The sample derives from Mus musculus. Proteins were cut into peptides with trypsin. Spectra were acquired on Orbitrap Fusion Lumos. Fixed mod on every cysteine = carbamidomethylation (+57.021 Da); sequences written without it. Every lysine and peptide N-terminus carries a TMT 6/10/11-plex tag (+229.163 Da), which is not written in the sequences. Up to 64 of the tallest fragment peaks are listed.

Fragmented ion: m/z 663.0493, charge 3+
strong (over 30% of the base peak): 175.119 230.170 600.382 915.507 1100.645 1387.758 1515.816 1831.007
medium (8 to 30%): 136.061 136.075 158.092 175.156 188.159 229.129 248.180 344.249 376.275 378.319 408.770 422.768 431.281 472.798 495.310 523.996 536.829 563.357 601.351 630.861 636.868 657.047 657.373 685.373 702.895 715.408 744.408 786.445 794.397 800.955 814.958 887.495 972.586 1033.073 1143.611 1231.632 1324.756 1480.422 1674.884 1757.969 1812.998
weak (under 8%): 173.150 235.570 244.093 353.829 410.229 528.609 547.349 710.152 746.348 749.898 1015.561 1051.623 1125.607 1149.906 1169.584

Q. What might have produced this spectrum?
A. GKAEQQTADQLLAR
Match probability: 99%

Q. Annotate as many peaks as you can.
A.
175.119,y1
600.382,y5
715.408,y6
786.445,y7
887.495,y8
1015.561,y9
1143.611,y10
422.768,b4++
972.586,b5
1100.645,b6
601.351,b7++
636.868,b8++
1387.758,b9
1515.816,b10
814.958,b11++
158.092,y1-NH3
229.129,y2-NH3
1125.607,y10-H2O
685.373,b9-H2O++
749.898,b10-NH3++
657.047,parent-H2O+++
657.373,parent-NH3+++
244.093,DQ internal
230.170,intact tag

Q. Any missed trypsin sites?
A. 1, after K2.

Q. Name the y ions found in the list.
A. y1, y5, y6, y7, y8, y9 and y10.

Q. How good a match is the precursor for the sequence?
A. The theoretical m/z is 663.0494, which gives an error of -0.2 ppm.